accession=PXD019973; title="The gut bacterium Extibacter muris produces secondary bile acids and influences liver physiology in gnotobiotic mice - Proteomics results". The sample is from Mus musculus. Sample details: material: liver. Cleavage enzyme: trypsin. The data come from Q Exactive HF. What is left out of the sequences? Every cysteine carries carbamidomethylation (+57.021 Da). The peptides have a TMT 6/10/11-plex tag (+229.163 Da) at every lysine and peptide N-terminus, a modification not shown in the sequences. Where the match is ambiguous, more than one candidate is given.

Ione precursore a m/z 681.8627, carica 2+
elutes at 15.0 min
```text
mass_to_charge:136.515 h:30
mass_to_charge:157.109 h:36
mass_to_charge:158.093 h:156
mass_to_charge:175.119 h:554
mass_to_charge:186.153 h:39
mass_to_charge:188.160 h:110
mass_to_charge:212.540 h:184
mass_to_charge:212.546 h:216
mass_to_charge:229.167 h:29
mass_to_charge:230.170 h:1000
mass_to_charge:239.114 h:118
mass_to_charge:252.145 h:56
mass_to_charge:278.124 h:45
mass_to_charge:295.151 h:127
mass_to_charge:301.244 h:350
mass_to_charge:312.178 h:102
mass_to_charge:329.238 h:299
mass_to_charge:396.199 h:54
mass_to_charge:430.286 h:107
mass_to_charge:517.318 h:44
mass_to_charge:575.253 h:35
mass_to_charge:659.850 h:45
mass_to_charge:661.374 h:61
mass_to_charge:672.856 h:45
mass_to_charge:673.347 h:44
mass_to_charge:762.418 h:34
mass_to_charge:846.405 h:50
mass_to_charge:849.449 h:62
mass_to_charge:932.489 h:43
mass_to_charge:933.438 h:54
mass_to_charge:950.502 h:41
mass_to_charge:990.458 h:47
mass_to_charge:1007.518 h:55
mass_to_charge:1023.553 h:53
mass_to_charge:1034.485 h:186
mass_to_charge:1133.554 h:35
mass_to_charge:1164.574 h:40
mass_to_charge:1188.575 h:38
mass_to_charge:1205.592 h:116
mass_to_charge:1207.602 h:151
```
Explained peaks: 157.109 = y1-H2O, 158.093 = y1-NH3, 175.119 = y1, 230.170 = intact tag, 239.114 = internal TH, 295.151 = y2-NH3, 301.244 = a1, 312.178 = y2, 329.238 = b1, 396.199 = y3-NH3, 430.286 = b2, 517.318 = b3, 661.374 = b5, 672.856 = precursor-H2O(2+), 673.347 = precursor-NH3(2+), 762.418 = b6, 846.405 = y8, 849.449 = b7, 932.489 = b8-H2O, 933.438 = y9, 950.502 = b8, 1034.485 = y10
ID: VTSSGTSTTHR (99%)
Modifications: only the fixed ones | Monoisotopic mass: 1361.7102 Da | Error: +0.5 ppm | Explained intensity: 73% | Backbone bonds with an ion: 9 of 10 | Neutral mass: 1361.711 Da | Order not shown by the fragments: S4-G5